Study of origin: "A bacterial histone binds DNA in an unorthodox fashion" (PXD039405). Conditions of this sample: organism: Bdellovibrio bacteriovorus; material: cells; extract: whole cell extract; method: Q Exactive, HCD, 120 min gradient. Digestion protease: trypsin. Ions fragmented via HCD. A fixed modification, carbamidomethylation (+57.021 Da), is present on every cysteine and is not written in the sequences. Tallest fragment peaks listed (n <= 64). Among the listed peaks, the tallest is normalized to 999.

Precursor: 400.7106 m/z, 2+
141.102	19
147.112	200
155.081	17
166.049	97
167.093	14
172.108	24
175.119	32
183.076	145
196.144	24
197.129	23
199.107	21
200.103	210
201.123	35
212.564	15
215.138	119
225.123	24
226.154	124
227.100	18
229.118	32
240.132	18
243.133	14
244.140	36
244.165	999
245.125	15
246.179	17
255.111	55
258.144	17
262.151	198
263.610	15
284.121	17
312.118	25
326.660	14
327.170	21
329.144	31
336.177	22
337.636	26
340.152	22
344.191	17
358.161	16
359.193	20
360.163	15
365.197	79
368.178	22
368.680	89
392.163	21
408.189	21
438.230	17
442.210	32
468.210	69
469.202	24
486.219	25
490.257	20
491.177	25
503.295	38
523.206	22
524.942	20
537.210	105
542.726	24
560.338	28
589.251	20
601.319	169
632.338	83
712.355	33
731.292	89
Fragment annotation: 147.112 y1 +K, 244.165 y2 +P, 359.193 y3 +D, 601.319 y5 +EL, 365.197 y6++ +Q, 200.103 b2 +AQ, 329.144 b3 +E, 226.154 y2-H2O, 712.355 y6-NH3, 183.076 b2-NH3, 312.118 b3-NH3, 172.108 a2, 201.123 int(LD-CO), 215.138 int(EL-CO), 225.123 int(EL-H2O), 229.118 int(LD), 243.133 int(EL), 340.152 int(ELD-H2O), 358.161 int(ELD), 486.219 int(QELD)
Top candidate: AQELDPK [99%]
Modifications: none
Elemental formula: C34H57N9O13
Monoisotopic mass: 799.4076 Da
Mass error: -1.2 ppm
Matched intensity: 60%
Backbone bonds with an ion: 6 of 6
Protein match: Uncharacterized protein (B9G79_00560, A0A1Z3N3X2)
Neutral mass: 799.407 Da
Residues the ladder does not order: none